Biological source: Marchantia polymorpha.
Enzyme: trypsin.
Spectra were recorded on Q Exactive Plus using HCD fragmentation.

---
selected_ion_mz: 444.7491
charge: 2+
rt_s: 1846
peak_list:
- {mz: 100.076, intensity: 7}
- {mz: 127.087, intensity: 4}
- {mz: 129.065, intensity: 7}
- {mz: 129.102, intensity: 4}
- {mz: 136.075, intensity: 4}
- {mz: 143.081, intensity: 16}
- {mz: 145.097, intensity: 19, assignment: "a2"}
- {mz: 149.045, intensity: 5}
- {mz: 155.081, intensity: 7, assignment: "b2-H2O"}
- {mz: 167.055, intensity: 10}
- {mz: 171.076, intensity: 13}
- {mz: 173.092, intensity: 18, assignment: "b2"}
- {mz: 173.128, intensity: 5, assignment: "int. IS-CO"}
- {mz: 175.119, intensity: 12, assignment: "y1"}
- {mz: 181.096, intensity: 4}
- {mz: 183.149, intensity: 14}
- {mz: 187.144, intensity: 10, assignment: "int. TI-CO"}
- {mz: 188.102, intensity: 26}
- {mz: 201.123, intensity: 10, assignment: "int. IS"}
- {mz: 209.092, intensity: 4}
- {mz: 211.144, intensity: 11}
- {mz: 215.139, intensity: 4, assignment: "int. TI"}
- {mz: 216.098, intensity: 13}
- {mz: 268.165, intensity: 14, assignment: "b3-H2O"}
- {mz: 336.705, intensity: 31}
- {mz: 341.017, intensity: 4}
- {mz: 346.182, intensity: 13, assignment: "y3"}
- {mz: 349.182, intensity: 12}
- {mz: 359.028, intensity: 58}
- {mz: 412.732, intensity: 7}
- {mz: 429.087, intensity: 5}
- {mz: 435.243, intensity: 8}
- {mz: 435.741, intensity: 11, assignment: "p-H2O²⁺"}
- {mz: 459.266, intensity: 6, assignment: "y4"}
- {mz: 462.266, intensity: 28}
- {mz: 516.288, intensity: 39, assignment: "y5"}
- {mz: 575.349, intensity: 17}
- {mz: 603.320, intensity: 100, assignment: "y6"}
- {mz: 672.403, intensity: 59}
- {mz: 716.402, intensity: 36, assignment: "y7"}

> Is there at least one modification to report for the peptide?
Negative.

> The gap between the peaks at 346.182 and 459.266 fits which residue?
Between the peaks lies a gap of 113.084, matching leucine or isoleucine (L/I), for which the residue mass is 113.084.

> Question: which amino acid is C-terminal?
It is arginine (R).

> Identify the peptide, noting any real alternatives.
1. ATISGLGNR [secure]

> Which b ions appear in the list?
b2.

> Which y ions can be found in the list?
y1, y3, y4, y5, y6 and y7.

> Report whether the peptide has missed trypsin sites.
None present.